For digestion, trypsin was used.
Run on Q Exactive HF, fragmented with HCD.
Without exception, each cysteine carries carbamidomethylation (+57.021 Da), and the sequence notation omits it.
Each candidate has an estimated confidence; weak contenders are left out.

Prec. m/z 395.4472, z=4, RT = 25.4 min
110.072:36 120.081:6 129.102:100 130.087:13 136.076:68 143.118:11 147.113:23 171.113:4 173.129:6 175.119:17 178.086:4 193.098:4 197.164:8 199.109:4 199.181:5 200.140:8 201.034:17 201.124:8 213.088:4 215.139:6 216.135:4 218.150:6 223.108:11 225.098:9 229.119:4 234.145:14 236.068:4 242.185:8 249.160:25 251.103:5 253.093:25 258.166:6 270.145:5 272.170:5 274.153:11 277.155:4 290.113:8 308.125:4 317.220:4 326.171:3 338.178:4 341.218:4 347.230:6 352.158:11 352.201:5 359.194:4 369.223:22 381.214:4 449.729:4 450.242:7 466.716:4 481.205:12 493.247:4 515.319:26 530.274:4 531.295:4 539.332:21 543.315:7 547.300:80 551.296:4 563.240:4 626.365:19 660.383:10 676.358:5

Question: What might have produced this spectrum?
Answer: DHVEISHNYHLSK
Match probability: 99%

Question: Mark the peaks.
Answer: y_1 = 147.113, y_2 = 234.145, y_3 = 347.230, y_7++ = 449.729, y_8++ = 493.247, b_2 = 253.093, b_3 = 352.158, b_4 = 481.205, b_8++ = 466.716, y_1-H2O = 129.102, y_1-NH3 = 130.087, y_2-H2O = 216.135, a_2 = 225.098, imm(H) = 110.072, imm(Y) = 136.076

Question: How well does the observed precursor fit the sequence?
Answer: Error +0.7 ppm vs. calculated m/z 395.4469.

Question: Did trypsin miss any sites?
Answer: No, none.